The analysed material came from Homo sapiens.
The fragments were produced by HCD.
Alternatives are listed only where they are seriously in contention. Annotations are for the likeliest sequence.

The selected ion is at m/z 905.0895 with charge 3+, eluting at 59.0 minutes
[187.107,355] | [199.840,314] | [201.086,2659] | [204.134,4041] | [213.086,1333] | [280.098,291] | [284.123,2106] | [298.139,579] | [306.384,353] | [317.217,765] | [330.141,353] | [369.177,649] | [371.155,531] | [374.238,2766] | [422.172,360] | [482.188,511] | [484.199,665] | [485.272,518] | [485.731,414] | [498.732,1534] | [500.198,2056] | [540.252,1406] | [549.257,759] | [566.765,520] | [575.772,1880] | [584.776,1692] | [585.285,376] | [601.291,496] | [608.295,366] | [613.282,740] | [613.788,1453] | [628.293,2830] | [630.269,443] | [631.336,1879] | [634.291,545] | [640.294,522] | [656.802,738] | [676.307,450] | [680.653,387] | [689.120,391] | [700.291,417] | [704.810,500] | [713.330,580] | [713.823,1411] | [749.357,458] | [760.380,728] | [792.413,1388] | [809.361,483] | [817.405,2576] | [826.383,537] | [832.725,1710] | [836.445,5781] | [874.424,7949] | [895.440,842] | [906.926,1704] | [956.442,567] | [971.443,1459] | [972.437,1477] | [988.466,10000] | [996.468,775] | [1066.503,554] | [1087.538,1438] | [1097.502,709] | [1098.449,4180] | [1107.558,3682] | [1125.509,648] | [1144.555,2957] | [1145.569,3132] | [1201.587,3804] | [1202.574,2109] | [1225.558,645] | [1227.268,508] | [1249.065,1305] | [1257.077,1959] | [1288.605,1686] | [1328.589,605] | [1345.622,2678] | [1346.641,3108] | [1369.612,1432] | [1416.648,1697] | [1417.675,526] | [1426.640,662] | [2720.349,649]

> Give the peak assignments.
204.134 y2 | 317.217 y3 | 374.238 y4 | 631.336 y6 | 760.380 y7 | 817.405 y8 | 874.424 y9 | 988.466 y10 | 1087.538 y11 | 1144.555 y12 | 1201.587 y13 | 601.291 y13^2 | 1288.605 y14 | 1345.622 y15 | 1416.648 y16 | 1257.077 y27^2 | 201.086 b2 | 298.139 b3 | 484.199 b5 | 700.291 b7 | 996.468 b10 | 498.732 b10^2 | 1125.509 b11 | 713.330 b15^2 | 187.107 y2-NH3 | 485.272 y5-NH3 | 971.443 y10-NH3 | 485.731 y10-H2O^2 | 1328.589 y15-NH3 | 640.294 b13-H2O^2 | 676.307 b14-NH3^2 | 704.810 b15-NH3^2 | 1097.502 a11 | 213.086 int PD | 284.123 int PDA | 369.177 int PAEA | 371.155 int PDAS | 500.198 int PDASE | 628.293 int PDASEK

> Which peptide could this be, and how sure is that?
AEPDASEKPAEATAGSGGVNGGEEQGLGK
ID confidence: 98%

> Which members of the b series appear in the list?
b2, b3, b5, b7, b10, b11 and b15.

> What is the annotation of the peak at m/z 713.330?
m/z 713.330 is due to b15^2, that is, the first 15 residues (AEPDASEKPAEATAG), charge 2+.